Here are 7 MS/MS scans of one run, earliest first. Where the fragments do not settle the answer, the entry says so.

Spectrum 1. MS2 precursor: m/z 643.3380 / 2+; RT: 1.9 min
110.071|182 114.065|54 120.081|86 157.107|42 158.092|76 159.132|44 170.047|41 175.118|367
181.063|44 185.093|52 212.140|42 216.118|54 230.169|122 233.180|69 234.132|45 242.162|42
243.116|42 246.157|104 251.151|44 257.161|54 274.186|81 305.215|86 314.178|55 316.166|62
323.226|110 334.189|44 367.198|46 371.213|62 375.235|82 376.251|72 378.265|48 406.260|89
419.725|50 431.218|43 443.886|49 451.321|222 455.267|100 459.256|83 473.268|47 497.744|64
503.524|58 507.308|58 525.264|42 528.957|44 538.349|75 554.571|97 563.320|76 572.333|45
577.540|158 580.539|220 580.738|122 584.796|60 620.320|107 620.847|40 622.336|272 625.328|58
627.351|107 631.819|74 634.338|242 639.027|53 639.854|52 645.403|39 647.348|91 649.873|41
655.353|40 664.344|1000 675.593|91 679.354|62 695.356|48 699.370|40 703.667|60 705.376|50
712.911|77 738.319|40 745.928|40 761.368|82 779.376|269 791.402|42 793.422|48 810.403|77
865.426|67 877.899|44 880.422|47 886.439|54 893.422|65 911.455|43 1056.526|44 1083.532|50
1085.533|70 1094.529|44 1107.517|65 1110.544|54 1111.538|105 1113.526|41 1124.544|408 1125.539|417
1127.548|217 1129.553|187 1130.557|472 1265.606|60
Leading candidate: (+304.21)-TTN(+0.98)GMTTVR - 99%
Modified residues: a TMTpro tag on the N-terminus and deamidation on N3; Theoretical neutral mass: 1284.6668 Da; Taxon: Homo sapiens
Fragment annotation:
157.107 y1-H2O
158.092 y1-NH3
175.118 y1
257.161 y2-NH3
274.186 y2
305.215 intact tag
375.235 y3
378.265 a1
406.260 b1
459.256 y4-NH3
507.308 b2
622.336 b3
634.338 parent-H2O++
664.344 y6
679.354 b4
761.368 y7-H2O
779.376 y7
810.403 b5
880.422 y8
893.422 b6-H2O
911.455 b6
1094.529 b8-NH3

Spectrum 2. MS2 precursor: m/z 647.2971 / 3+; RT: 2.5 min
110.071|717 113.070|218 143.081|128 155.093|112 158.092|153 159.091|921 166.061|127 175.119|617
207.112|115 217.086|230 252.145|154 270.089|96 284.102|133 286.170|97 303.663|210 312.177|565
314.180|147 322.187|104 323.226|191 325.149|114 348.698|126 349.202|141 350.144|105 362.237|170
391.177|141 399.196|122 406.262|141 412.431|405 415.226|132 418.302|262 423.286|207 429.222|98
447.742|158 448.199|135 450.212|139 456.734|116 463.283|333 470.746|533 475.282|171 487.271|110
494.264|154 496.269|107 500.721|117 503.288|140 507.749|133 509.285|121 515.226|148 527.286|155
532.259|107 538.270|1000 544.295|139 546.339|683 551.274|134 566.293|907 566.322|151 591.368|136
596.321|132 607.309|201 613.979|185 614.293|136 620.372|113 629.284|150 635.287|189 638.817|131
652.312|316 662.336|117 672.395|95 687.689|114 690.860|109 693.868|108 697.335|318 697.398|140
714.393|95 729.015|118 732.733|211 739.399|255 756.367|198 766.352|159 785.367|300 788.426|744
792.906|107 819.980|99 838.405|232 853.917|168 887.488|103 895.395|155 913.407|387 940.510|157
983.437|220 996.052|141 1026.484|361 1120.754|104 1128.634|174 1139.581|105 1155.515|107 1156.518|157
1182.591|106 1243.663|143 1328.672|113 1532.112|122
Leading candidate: (+304.21)-TC(+57.02)MSESTWNPEHR with an M+1 precursor - 99%
Modified residues: a TMTpro tag on the N-terminus and carbamidomethylation on C2; Theoretical neutral mass: 1937.8685 Da; Taxon: Homo sapiens
Fragment annotation:
110.071 H immonium
158.092 y1-NH3
159.091 W immonium
175.119 y1
312.177 y2
406.262 b1
538.270 y4
566.293 b2
635.287 y5-NH3
652.312 y5
697.335 b3
766.352 b4-H2O
895.395 b5-H2O
913.407 b5
1155.515 y9
1156.518 y9 M+1

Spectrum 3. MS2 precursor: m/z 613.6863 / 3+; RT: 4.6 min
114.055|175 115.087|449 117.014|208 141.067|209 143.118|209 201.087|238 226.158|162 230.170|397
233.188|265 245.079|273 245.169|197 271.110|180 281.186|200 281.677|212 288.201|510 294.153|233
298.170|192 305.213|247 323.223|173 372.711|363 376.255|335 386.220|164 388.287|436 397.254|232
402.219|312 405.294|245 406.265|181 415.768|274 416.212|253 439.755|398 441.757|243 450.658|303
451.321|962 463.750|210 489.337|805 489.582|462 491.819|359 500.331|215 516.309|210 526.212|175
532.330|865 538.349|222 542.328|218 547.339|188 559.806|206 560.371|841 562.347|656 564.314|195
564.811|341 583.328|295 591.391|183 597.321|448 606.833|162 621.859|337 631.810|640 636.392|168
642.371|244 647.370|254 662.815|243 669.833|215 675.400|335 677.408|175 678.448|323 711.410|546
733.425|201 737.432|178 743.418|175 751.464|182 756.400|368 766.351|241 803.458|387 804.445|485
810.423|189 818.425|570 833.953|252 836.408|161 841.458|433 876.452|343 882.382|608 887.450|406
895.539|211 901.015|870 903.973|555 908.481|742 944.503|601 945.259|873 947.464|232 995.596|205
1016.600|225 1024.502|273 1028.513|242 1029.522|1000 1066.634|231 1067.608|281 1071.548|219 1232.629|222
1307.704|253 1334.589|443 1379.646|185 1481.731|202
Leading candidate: (+304.21)-ALADEREAVQ(+0.98)K(+304.21) - 60%; else (+304.21)-ALADEREAVQK(+304.21) with an M+1 precursor - 30%
The 1 Da shift has two readings: isotope or deamidation.
Fragment annotation for the leading candidate:
305.213 intact tag
376.255 b1
451.321 y1
489.337 b2
560.371 b3
675.400 b4
804.445 b5

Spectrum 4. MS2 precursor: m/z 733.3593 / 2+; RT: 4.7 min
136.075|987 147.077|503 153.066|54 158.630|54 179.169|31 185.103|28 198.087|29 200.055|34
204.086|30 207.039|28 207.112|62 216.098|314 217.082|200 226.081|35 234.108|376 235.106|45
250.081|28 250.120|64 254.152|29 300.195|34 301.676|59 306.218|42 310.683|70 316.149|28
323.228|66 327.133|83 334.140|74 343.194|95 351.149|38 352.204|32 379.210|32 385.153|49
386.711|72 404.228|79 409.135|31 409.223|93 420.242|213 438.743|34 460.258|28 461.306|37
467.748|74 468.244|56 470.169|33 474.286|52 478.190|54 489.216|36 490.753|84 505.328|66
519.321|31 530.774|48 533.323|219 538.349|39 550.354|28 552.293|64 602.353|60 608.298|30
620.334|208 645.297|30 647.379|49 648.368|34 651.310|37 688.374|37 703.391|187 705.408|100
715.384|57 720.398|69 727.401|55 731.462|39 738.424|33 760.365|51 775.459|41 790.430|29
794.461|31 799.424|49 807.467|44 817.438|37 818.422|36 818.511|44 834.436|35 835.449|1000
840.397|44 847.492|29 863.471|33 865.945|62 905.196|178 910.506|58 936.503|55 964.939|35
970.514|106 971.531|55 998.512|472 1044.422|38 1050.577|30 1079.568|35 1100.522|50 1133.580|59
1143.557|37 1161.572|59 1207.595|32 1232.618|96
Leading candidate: (+304.21)-DISTNYYASQ - 99%
Modified residues: a TMTpro tag on the N-terminus; Theoretical neutral mass: 1464.7057 Da; Taxon: Homo sapiens
Fragment annotation:
136.075 Y immonium
147.077 y1
207.112 internal-YA-CO
216.098 y2-H2O
217.082 y2-NH3
234.108 y2
235.106 internal-YA
327.133 internal-YY
420.242 b1
505.328 a2
533.323 b2
602.353 b3-H2O
703.391 b4-H2O
817.438 b5-H2O
818.422 b5-NH3
835.449 b5
970.514 a6
998.512 b6
1133.580 a7
1143.557 b7-H2O
1161.572 b7
1232.618 b8

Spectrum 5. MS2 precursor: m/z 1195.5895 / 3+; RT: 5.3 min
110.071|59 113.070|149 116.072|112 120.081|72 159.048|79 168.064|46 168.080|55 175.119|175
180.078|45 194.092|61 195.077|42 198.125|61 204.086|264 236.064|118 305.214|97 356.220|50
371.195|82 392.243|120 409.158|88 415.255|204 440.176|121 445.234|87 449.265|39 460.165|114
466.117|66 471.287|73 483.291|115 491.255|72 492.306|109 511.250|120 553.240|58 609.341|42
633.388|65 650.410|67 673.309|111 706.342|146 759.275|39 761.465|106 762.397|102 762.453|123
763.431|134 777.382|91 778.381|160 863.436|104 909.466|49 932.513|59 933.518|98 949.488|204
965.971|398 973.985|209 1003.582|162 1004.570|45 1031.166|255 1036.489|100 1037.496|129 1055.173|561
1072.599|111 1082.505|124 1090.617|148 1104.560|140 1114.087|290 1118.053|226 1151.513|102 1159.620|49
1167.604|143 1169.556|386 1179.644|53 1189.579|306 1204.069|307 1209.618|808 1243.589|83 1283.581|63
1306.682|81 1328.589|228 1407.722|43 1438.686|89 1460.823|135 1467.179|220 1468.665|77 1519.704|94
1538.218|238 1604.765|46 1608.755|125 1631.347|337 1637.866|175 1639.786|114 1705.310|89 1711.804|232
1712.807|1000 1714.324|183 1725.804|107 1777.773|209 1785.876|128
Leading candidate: (+304.21)-SGALQIESSEESDQGK(+304.21)YEC(+57.02)VATNSAGTR with an M+2 precursor - 98%
Modified residues: a TMTpro tag on the N-terminus, a TMTpro tag on K16 and carbamidomethylation on C19; Theoretical neutral mass: 3581.7401 Da; Taxon: Homo sapiens
Fragment annotation:
175.119 y1
305.214 intact tag
371.195 internal-QIE
392.243 b1
449.265 b2
460.165 internal-ESDQ
491.255 y5
492.306 a3
633.388 b4
706.342 y7
777.382 y8
778.381 y8 M+1
909.466 y14++
1003.582 b7
1036.489 y10
1037.496 y10 M+1
1072.599 b8-H2O
1090.617 b8
1159.620 b9-H2O
1209.618 b17++
1306.682 b10
1328.589 y12
1467.179 y24-NH3++
1538.218 b23-NH3++

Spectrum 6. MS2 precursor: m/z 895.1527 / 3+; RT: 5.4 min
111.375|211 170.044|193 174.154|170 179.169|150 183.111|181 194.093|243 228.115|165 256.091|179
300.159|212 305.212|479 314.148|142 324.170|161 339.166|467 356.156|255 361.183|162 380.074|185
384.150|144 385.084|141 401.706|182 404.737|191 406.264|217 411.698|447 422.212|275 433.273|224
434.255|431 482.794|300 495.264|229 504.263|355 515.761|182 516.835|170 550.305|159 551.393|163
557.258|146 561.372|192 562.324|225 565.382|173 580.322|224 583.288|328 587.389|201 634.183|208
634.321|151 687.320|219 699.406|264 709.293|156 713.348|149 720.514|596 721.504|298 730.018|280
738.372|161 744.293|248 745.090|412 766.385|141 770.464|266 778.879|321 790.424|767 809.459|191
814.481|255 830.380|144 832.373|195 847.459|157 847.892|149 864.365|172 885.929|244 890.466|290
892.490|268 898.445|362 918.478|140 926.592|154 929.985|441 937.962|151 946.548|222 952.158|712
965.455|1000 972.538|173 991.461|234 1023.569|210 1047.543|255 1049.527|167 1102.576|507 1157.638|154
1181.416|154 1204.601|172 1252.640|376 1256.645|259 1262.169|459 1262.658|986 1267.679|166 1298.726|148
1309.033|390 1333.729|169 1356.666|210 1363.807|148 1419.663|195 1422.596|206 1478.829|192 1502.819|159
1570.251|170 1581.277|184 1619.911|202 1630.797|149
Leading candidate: (+304.21)-EQLDQAGSANQALSEDIRK(+304.21) with an M+2 precursor - 40%
Fragment annotation:
305.212 intact tag
406.264 a1
434.255 b1
482.794 y5++
562.324 b2
720.514 y3
790.424 b4
809.459 y12-H2O++
918.478 b5
946.548 y5-H2O
1204.601 b9
1363.807 y9

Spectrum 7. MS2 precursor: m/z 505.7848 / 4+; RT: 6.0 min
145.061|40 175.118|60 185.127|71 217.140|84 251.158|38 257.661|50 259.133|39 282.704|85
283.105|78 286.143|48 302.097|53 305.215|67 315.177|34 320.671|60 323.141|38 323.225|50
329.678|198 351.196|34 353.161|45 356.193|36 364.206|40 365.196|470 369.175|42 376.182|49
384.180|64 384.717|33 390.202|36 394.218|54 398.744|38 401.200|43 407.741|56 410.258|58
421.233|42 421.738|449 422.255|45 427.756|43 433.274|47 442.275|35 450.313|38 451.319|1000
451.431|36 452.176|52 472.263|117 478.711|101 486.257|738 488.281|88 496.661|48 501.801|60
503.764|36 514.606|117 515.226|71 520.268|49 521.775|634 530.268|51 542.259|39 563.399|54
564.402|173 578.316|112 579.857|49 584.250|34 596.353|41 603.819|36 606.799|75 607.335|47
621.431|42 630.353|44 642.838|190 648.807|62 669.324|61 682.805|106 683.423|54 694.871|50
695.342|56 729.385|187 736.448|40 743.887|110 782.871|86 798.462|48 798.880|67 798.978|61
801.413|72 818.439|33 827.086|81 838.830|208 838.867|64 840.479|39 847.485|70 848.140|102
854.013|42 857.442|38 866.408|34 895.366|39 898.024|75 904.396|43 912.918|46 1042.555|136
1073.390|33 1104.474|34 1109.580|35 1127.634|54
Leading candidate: (+304.21)-HSEALEALEN(+0.98)GIK(+304.21) - 90%
Modified residues: a TMTpro tag on the N-terminus, deamidation on N10 and a TMTpro tag on K13; Theoretical neutral mass: 2019.1134 Da; Taxon: Homo sapiens
Fragment annotation:
185.127 internal-AL
282.704 y2++
302.097 internal-EN(+0.98)G
305.215 intact tag
320.671 b3-H2O++
329.678 b3++
356.193 b4-H2O++
365.196 b4++
401.200 internal-SEAL
421.738 b5++
442.275 b1
451.319 y1
486.257 b6++
521.775 b7++
564.402 y2
578.316 b8++
621.431 y3
630.353 a3
642.838 b9++
729.385 b4
736.448 y4
847.485 y5-H2O
1042.555 b7

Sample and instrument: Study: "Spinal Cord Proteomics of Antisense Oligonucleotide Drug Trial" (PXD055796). The sample analysed here came from Homo sapiens. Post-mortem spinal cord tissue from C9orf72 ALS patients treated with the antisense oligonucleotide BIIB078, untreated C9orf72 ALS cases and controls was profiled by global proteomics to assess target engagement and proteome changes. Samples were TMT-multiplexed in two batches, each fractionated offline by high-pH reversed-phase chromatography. Experimental condition: run type: fraction series; material: spinal cord tissue; extract: high-pH reversed-phase peptide fraction; fraction: 55. Proteins were proteolysed with trypsin. Fragmentation by HCD; spectra measured on Orbitrap Astral.